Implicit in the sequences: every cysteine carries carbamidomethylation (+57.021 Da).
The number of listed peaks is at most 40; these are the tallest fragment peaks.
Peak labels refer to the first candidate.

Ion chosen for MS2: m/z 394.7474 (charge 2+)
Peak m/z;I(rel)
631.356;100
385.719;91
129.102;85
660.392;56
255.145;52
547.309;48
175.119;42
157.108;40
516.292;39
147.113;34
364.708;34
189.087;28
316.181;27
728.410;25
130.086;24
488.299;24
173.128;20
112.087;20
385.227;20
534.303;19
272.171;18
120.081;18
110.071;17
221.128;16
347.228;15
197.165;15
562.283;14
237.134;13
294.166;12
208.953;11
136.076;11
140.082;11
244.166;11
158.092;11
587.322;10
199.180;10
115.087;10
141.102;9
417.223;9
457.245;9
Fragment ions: 147.113 y(1) +K | 347.228 y(3) +SL | 547.309 y(5) +AE | 660.392 y(6) +L | 129.102 y(1)-H2O | 130.086 y(1)-NH3
Interpretation: KLAESLK [0.75]; alternatively KLAEISK [0.20]
Another sequence also explains some of the peaks.

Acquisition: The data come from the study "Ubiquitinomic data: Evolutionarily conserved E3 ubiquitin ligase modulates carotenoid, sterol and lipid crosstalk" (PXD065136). Sample from Phaffia rhodozyma. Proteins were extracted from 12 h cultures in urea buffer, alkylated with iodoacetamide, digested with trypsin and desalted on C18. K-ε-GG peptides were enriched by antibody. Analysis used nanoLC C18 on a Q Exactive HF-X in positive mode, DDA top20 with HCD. Recorded for this sample: strain: CBS 6938; genotype: wild type; material: cells; time: 12 h culture; extract: K-ε-GG ubiquitin remnant peptide enrichment. The protease used was trypsin. Run on Q Exactive HF-X, fragmented with HCD.